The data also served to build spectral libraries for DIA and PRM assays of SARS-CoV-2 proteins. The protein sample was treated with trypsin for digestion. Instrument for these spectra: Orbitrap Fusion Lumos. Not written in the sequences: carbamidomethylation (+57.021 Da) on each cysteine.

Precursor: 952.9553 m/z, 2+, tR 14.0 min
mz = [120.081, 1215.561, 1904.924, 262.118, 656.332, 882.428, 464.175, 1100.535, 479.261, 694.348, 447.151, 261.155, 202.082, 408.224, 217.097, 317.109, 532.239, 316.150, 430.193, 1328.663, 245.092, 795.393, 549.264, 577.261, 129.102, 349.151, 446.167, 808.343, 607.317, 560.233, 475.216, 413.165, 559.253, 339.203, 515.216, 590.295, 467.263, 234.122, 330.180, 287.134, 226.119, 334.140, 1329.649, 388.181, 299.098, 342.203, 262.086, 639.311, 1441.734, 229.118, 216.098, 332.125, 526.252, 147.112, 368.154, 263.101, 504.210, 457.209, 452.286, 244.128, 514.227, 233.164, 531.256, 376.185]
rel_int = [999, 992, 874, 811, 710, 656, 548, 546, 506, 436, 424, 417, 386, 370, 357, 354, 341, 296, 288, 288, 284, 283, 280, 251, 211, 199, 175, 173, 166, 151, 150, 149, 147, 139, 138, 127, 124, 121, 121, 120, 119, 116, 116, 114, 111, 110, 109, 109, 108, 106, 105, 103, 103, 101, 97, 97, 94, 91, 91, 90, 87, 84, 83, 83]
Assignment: FNSDLIDFASTSQAFNK (99%)
Modifications: none | Formula: C85H125N21O29 | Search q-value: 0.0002 | Order taken from the database: F1-N2, F8-A9
Peaks accounted for: 120.081 is imm(F); 1215.561 is y11; 262.118 is b2; 882.428 is y8; 464.175 is b4; 1100.535 is y10; 479.261 is y4; 694.348 is y6; 447.151 is b4-NH3; 261.155 is y2; 202.082 is internal NS; 408.224 is y3; 317.109 is internal NSD; 316.150 is internal SDL; 430.193 is internal NSDL; 1328.663 is y12; 245.092 is b2-NH3; 795.393 is y7; 549.264 is a5; 577.261 is b5; 129.102 is y1-H2O; 349.151 is b3; 446.167 is b4-H2O; 607.317 is y5; 560.233 is b5-NH3; 559.253 is b5-H2O; 590.295 is y5-NH3; 234.122 is a2; 287.134 is internal SQA; 334.140 is internal DFA; 388.181 is internal TSQA; 299.098 is internal NSD-H2O; 342.203 is internal DLI; 1441.734 is y13; 229.118 is internal DL; 216.098 is internal SQ; 332.125 is b3-NH3; 147.112 is y1; 263.101 is internal DF; 244.128 is y2-NH3; 376.185 is internal IDF